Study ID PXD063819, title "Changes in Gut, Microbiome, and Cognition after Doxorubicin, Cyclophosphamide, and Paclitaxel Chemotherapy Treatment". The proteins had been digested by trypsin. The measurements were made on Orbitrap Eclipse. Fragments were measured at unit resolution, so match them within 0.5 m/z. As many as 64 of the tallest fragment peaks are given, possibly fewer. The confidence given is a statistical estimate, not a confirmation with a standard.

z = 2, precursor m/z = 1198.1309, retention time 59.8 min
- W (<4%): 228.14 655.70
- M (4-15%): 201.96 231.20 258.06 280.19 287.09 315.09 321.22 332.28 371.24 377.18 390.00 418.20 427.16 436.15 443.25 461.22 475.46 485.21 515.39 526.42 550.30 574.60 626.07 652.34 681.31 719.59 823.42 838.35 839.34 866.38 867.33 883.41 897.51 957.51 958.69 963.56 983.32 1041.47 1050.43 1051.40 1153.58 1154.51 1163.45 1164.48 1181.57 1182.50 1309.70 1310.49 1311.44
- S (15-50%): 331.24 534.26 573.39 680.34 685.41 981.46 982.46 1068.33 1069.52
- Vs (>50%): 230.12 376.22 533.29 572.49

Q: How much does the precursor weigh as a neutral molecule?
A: In daltons, 2394.247, from (m/z − 1.00728) × 2.

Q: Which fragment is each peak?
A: 572.49 is y3; 533.29 is b3; 376.22 is y1; 981.46 is b6; 573.39 is y3 iso1; 331.24 is b1; 680.34 is b4; 534.26 is b3 iso1; 1068.33 is b7; 1069.52 is b7 iso1; 685.41 is y4; 377.18 is y1 iso1; 418.20 is b2; 681.31 is b4 iso1; 1181.57 is b8; 652.34 is a4; 1050.43 is b7-H2O; 1182.50 is b8 iso1; 1309.70 is b9; 866.38 is b5; 1051.40 is b7-H2O iso1; 475.46 is y2; 838.35 is a5; 1163.45 is b8-H2O; 1153.58 is a8; 957.51 is y7; 515.39 is b3-H2O; 1164.48 is b8-H2O iso1; 963.56 is b6-H2O

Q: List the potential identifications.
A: [TMT6plex]-TSDFWDSLQEASNLPVK[TMT6plex], 99%

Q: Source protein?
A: Glutamyl aminopeptidase (Enpep, P16406), residues 508 to 524.

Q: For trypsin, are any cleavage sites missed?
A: No missed cleavages.

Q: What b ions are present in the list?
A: b1, b2, b3, b4, b5, b6, b7, b8 and b9.